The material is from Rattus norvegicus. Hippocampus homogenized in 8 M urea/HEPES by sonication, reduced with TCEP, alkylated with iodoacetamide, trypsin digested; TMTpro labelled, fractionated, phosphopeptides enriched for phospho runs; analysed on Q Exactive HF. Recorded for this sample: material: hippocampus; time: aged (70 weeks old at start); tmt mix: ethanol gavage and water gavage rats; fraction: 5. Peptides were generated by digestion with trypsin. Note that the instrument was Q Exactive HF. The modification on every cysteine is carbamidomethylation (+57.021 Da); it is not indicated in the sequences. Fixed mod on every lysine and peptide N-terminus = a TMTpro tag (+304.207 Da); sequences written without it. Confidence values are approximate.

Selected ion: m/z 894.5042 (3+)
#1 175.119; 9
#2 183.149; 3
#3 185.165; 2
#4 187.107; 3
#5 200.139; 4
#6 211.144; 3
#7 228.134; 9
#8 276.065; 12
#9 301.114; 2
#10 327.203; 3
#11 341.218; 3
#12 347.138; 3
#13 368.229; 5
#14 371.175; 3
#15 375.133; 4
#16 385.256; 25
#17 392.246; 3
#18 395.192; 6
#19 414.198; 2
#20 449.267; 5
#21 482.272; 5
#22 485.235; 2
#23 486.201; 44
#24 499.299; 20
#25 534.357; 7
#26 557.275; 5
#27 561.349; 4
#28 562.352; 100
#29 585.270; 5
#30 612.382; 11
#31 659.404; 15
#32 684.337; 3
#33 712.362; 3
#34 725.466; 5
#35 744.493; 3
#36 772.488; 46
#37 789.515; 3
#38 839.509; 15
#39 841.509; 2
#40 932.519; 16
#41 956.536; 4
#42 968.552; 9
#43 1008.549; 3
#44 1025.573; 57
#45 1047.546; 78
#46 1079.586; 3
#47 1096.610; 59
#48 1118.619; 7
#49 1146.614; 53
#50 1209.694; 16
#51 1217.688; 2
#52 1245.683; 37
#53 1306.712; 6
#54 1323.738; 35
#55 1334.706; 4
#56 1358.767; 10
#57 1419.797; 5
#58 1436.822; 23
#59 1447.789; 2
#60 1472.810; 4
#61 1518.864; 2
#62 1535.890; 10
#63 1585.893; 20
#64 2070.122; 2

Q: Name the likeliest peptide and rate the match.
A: SGLPLCDVVINLAGENILNPLR [very high]

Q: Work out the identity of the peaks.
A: 175.119 (y1), 385.256 (y3), 499.299 (y4), 612.382 (y5), 725.466 (y6), 839.509 (y7), 968.552 (y8), 1025.573 (y9), 1096.610 (y10), 1209.694 (y11), 1323.738 (y12), 1436.822 (y13), 1535.890 (y14), 392.246 (b1), 449.267 (b2), 562.352 (b3), 659.404 (b4), 772.488 (b5), 932.519 (b6), 1047.546 (b7), 1146.614 (b8), 1245.683 (b9), 1358.767 (b10), 1472.810 (b11), 1585.893 (b12), 2070.122 (b17), 368.229 (y3-NH3), 482.272 (y4-NH3), 1008.549 (y9-NH3), 1079.586 (y10-NH3), 1306.712 (y12-NH3), 1419.797 (y13-NH3), 1518.864 (y14-NH3), 534.357 (a3), 744.493 (a5), 1118.619 (a8), 1217.688 (a9), 183.149 (int. LP-CO), 200.139 (int. IN-CO), 211.144 (int. LP), 228.134 (int. IN), 276.065 (int. CD), 301.114 (int. GEN), 327.203 (int. VIN), 341.218 (int. INL), 371.175 (int. PLC), 375.133 (int. CDV), 414.198 (int. GENI), 486.201 (int. PLCD), 585.270 (int. PLCDV), 684.337 (int. PLCDVV)

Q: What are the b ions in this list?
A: b1, b2, b3, b4, b5, b6, b7, b8, b9, b10, b11, b12 and b17.

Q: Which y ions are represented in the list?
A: y1, y3, y4, y5, y6, y7, y8, y9, y10, y11, y12, y13 and y14.